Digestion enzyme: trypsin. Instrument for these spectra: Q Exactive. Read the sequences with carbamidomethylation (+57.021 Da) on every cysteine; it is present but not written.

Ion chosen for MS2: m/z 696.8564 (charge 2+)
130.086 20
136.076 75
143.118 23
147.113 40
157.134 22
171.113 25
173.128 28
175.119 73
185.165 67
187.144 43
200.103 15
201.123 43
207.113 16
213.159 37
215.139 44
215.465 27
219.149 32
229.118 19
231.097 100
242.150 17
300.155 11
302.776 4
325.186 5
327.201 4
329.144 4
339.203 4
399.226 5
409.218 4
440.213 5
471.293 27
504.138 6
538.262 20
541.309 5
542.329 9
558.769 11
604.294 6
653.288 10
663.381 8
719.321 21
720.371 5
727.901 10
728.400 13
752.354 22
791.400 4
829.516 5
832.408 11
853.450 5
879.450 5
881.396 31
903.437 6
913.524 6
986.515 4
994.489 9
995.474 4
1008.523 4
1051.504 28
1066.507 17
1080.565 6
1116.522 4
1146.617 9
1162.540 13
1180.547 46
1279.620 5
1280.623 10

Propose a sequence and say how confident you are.
IVQ[Deamidated]GLEIDDFSR
Reliability: firm, 99%

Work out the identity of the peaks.
175.119 is y1, 185.165 is a2, 213.159 is b2, 300.155 is internal Q[Deamidated]GL, 399.226 is b4, 409.218 is y3, 752.354 is y6, 881.396 is y7, 994.489 is y8, 1051.504 is y9, 1162.540 is y10-H2O, 1180.547 is y10, 1279.620 is y11

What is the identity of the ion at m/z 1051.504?
The m/z 1051.504 peak is y9, meaning the last 9 residues (GLEIDDFSR), charge 1+.

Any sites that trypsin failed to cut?
None were missed.